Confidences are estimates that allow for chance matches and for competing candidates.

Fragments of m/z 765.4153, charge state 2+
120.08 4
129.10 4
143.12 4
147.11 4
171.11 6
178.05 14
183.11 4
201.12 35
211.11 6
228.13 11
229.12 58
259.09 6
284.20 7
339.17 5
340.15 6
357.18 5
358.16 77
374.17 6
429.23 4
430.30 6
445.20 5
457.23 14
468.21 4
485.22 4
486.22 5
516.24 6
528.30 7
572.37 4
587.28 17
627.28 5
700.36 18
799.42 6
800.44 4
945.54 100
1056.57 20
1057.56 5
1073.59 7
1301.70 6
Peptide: VEEVQPFEAAALVK, probability 99%
PTMs: none
Molecular formula: C70H112N16O22
Calculated mass: 1528.8137 Da
Error: +1.5 ppm
Share of listed intensity explained: 85%
Cleavages seen: 7 of 13
Protein match: Peptidyl-dipeptidase Dcp (RAM_23615, A0A9R0NYY4)
Location: 572-585
Taxon: Amycolatopsis mediterranei
Neutral mass: 1528.816 Da
Order not shown by the fragments: V1-E2, P6-E8, A11-V13
Fragment annotation:
m/z 147.11: y1
m/z 430.30: y4
m/z 572.37: y6
m/z 945.54: y9
m/z 1073.59: y10
m/z 1301.70: y12
m/z 229.12: b2
m/z 358.16: b3
m/z 457.23: b4
m/z 129.10: y1-H2O
m/z 1056.57: y10-NH3
m/z 528.30: y10-H2O^2
m/z 211.11: b2-H2O
m/z 340.15: b3-H2O
m/z 201.12: a2
m/z 429.23: a4
m/z 228.13: int VQ
m/z 259.09: int EE
m/z 284.20: int ALV
m/z 339.17: int EVQ-H2O
m/z 357.18: int EVQ
m/z 374.17: int PFE
m/z 445.20: int PFEA
m/z 486.22: int EEVQ
m/z 516.24: int PFEAA
m/z 587.28: int PFEAAA
m/z 120.08: F immonium

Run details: Taxonomy: Amycolatopsis mediterranei S699. Conditions of this sample: material: cells. Cleaved with trypsin. Instrument of acquisition: Q Exactive.